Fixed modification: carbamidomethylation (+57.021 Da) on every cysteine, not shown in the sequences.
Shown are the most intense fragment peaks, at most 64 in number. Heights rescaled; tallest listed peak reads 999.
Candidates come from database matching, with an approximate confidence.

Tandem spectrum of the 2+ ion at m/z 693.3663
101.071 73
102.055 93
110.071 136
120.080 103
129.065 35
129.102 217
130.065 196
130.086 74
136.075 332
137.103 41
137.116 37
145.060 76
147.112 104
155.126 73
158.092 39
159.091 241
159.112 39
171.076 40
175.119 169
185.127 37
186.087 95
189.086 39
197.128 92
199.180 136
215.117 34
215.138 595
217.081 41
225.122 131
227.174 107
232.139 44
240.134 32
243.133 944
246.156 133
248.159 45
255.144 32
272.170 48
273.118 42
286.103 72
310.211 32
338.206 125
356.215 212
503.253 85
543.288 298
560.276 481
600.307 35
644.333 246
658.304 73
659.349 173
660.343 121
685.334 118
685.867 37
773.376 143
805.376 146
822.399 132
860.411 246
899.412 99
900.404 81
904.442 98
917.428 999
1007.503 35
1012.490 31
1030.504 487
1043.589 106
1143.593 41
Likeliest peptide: ELILGSETPSSPR, probability 0.99
Modifications: none
Formula: C59H100N16O22
Intensity explained: 57%
Backbone bonds with an ion: 9 of 12
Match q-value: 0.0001
From protein: Adrenocortical dysplasia protein homolog (ACD, Q96AP0)
Protein positions: 15-27
Organism: Homo sapiens
Measured neutral mass: 1384.718 Da
Ion assignments: 102.055 -> a1 | 145.060 -> internal-GS | 158.092 -> y1-NH3 | 175.119 -> y1 | 189.086 -> internal-SE-CO | 199.180 -> internal-LI-CO | 215.138 -> a2 | 217.081 -> internal-SE | 225.122 -> b2-H2O | 227.174 -> internal-LI | 243.133 -> b2 | 255.144 -> y2-NH3 | 272.170 -> y2 | 338.206 -> b3-H2O | 356.215 -> b3 | 543.288 -> y5 | 644.333 -> y6 | 773.376 -> y7 | 860.411 -> y8 | 899.412 -> y9-H2O | 900.404 -> y9-NH3 | 917.428 -> y9 | 1012.490 -> y10-H2O | 1030.504 -> y10 | 1143.593 -> y11

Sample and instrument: In terms of species, the sample is from Homo sapiens. Experimental condition: strain: HEK293T; material: nuclear extract pull-down; extract: mononucleosome pull-down, in-gel digest; bait: H2AK119ub1 mononucleosome and unmodified H2A mononucleosome mixed. Proteins were subjected to digestion with trypsin. Instrument: Q Exactive; fragmentation: HCD.